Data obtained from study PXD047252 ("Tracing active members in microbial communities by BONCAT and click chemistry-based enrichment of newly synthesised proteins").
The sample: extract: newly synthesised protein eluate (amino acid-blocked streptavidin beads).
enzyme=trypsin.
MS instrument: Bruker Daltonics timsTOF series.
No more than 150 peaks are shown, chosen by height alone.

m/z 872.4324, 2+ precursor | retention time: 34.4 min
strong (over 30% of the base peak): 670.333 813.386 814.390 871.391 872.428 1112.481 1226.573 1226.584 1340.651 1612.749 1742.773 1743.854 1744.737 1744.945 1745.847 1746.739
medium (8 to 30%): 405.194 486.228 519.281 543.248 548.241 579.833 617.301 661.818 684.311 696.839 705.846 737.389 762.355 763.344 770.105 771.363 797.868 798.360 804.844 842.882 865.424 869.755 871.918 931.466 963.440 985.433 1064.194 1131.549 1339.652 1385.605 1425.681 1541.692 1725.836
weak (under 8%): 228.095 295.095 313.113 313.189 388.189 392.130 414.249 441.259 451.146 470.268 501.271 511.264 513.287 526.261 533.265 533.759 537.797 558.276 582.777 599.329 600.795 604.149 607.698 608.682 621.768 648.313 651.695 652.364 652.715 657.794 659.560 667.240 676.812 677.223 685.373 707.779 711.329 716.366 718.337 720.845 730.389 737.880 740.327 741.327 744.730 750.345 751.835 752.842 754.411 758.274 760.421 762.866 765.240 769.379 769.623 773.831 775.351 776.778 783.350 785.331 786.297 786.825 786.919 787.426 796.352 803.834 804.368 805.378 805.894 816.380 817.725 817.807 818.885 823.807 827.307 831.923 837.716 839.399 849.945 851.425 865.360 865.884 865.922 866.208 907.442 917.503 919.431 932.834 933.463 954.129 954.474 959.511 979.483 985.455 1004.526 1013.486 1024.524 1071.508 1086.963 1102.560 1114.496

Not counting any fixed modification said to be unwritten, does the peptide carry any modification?
Modifications to report: none.

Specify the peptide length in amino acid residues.
17 residues.

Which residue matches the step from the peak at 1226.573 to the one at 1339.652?
Gap of 113.079 observed, consistent with residue mass 113.084 for leucine or isoleucine (L/I).

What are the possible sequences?
VQGRGDEAGDQLLSDAL [0.98]

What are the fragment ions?
405.194 = y4, 441.259 = b4, 548.241 = b11-H2O(2+), 661.818 = b13-NH3(2+), 670.333 = b13(2+), 750.345 = y15-NH3(2+), 762.355 = b15-H2O(2+), 771.363 = b15(2+), 796.352 = b8-NH3, 797.868 = b16-H2O(2+), 798.360 = b16-NH3(2+), 813.386 = b8, 814.390 = b8 iso1, 872.428 = parent(2+), 931.466 = y9, 985.433 = b10, 1131.549 = y11, 1226.573 = b12, 1339.652 = b13, 1541.692 = b15, 1612.749 = b16, 1743.854 = parent

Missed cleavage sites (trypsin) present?
1 left uncut: after R4.

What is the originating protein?
3-methyl-2-oxobutanoate hydroxymethyltransferase (panB, P31057, Escherichia coli), residues 152 to 168.